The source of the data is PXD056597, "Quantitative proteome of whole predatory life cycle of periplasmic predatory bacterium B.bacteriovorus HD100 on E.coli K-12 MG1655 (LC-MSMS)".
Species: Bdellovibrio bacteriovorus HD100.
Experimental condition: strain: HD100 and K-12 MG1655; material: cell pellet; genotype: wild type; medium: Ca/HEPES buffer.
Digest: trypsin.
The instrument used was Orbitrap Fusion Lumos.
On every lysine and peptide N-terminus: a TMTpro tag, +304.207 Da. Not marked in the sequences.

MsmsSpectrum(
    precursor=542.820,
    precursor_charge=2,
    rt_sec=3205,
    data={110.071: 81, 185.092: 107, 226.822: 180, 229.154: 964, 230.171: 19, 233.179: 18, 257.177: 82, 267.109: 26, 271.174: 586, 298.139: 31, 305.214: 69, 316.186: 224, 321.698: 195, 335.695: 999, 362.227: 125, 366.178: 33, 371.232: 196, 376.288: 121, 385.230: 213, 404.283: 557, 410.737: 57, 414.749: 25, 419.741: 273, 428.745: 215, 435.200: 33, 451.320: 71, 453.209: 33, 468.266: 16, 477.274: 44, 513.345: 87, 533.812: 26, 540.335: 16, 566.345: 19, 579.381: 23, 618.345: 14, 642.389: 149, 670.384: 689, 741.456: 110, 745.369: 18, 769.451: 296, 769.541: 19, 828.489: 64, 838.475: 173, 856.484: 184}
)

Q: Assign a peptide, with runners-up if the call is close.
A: VHEVSPL
Chance of being right: 0.90

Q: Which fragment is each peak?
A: imm H at 110.071 | internal SP at 185.092 | y2+ at 229.154 | internal HE at 267.109 | whole tag at 305.214 | y3+ at 316.186 | internal HEV at 366.178 | a1+ at 376.288 | b4++ at 385.230 | b1+ at 404.283 | b5-H2O++ at 419.741 | b5++ at 428.745 | internal HEVS at 453.209 | b6-H2O++ at 468.266 | b6++ at 477.274 | a2+ at 513.345 | precursor-H2O++ at 533.812 | a3+ at 642.389 | b3+ at 670.384 | a4+ at 741.456 | b4+ at 769.451 | a5+ at 828.489 | b5-H2O+ at 838.475 | b5+ at 856.484

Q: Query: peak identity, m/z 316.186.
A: Assignment for m/z 316.186: y3+, i.e. the last 3 residues (SPL), charge 1+.

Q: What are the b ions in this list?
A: b1, b3, b4, b5 and b6.

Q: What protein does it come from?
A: Cytochrome C oxidase subunit IV (Bd0289, Q6MR12), residues 105 to 111.